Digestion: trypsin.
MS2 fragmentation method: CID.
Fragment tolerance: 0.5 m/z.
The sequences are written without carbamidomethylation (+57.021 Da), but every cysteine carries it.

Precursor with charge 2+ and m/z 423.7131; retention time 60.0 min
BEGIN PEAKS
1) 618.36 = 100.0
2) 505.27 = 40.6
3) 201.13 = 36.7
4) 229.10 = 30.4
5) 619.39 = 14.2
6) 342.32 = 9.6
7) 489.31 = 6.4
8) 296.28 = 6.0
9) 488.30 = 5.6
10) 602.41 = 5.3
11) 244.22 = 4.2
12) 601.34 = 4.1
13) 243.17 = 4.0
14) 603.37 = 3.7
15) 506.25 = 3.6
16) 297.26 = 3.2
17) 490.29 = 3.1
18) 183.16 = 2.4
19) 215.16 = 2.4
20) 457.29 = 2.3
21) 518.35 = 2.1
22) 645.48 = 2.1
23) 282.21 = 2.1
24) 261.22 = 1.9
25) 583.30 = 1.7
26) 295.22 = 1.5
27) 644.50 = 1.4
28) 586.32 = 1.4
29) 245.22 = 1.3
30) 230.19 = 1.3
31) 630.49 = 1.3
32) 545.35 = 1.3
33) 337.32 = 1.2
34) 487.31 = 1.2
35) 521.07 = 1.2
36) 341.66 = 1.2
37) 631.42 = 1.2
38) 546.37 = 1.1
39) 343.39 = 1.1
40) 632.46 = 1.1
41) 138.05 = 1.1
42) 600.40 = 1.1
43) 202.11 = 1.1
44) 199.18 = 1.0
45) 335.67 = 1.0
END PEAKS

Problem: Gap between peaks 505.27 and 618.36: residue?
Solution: The gap equals 113.09 and corresponds to leucine or isoleucine (L/I), which has a residue mass of 113.08.

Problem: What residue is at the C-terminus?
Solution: K (lysine).

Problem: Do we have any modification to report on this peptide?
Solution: None to report.

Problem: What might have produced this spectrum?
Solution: DLLDENK
Probability: 0.95

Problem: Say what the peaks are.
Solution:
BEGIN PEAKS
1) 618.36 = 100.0 y5
2) 505.27 = 40.6 y4
3) 201.13 = 36.7 a2
4) 229.10 = 30.4 b2
5) 619.39 = 14.2 y5 13C
6) 342.32 = 9.6 b3
7) 489.31 = 6.4 unknown
8) 296.28 = 6.0 unknown
9) 488.30 = 5.6 y4-17
10) 602.41 = 5.3 unknown
11) 244.22 = 4.2 unknown
12) 601.34 = 4.1 y5-17
13) 243.17 = 4.0 y2-18
14) 603.37 = 3.7 unknown
15) 506.25 = 3.6 y4 13C
16) 297.26 = 3.2 unknown
17) 490.29 = 3.1 unknown
18) 183.16 = 2.4 unknown
19) 215.16 = 2.4 unknown
20) 457.29 = 2.3 b4
21) 518.35 = 2.1 unknown
22) 645.48 = 2.1 unknown
23) 282.21 = 2.1 unknown
24) 261.22 = 1.9 unknown
25) 583.30 = 1.7 unknown
26) 295.22 = 1.5 unknown
27) 644.50 = 1.4 unknown
28) 586.32 = 1.4 unknown
29) 245.22 = 1.3 unknown
30) 230.19 = 1.3 unknown
31) 630.49 = 1.3 unknown
32) 545.35 = 1.3 unknown
33) 337.32 = 1.2 unknown
34) 487.31 = 1.2 unknown
35) 521.07 = 1.2 unknown
36) 341.66 = 1.2 unknown
37) 631.42 = 1.2 unknown
38) 546.37 = 1.1 unknown
39) 343.39 = 1.1 unknown
40) 632.46 = 1.1 unknown
41) 138.05 = 1.1 unknown
42) 600.40 = 1.1 unknown
43) 202.11 = 1.1 unknown
44) 199.18 = 1.0 unknown
45) 335.67 = 1.0 unknown
END PEAKS